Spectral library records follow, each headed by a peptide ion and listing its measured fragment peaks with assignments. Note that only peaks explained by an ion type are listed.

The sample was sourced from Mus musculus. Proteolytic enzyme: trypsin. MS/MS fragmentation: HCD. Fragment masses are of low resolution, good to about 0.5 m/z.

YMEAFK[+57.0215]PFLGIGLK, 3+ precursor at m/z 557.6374
120.06 : 11 <Imm-F>; 136.12 : 43 <Imm-Y>; 147.06 : 7 <y1>; 267.10 : 58 <a2>
295.14 : 16 <b2>; 374.16 : 5 <y7 2+>; 412.25 : 4 <y4-H2O>; 422.79 : 8 <y8 2+>
487.16 : 9 <y5>; 515.37 : 7 <y9 2+>; 588.96 : 13 <y10 2+>; 600.22 : 6 <y6>
624.50 : 31 <y11 2+>; 680.06 : 31 <y12-H2O 2+>; 689.10 : 100 <y12 2+>; 754.61 : 50 <y13 2+>
844.43 : 36 <y8>; 845.44 : 14 <y8 M+1>
Estimated probability: 0.85